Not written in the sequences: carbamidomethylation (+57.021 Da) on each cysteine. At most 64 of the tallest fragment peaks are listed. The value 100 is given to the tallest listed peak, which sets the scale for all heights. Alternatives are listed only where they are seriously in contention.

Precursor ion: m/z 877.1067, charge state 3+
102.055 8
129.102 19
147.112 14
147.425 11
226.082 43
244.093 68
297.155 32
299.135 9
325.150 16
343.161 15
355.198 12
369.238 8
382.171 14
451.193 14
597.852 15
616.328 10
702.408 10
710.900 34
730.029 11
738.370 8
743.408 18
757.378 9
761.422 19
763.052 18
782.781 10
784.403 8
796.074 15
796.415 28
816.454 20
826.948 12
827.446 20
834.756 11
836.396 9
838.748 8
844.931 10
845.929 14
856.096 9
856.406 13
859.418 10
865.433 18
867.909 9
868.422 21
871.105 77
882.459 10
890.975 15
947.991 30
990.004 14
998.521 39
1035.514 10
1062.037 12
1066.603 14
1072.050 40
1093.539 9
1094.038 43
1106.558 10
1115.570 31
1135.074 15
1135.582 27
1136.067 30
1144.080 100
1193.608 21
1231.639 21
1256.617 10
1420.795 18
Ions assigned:
y(1) 147.112
y(7) 702.408
y(8) 816.454
y(10) 1066.603
y(11)^2 597.852
y(13) 1420.795
y(13)^2 710.900
y(14)^2 761.422
y(15)^2 826.948
y(16)^2 890.975
y(17)^2 947.991
y(18)^2 998.521
y(19)^2 1072.050
y(20)^2 1115.570
y(21)^2 1144.080
y(21)^3 763.052
y(22)^2 1193.608
y(22)^3 796.074
b(2) 244.093
b(3) 343.161
y(1)-H2O 129.102
y(16)-NH3^2 882.459
y(18)-NH3^2 990.004
y(20)-H2O^2 1106.558
y(21)-H2O^2 1135.074
y(21)-NH3^2 1135.582
b(2)-H2O 226.082
b(3)-H2O 325.150
b(4)-H2O 382.171
a(1) 102.055
precursor-H2O^3 871.105
PEK internal 355.198
y(22)^3 13C 796.415
y(15)^2 13C 827.446
First choice: ENVGSFTNQMTPEKHLNSLGNLAK, probability 99%
Mods: none
Monoisotopic mass: 2628.2966 Da
Explained intensity: 67%
Cleavages seen: 15 of 23
Neutral mass: 2628.298 Da

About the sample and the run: Experimental condition: run type: standard. The experiment used HCD for fragmentation. The peptides are synthetic standards.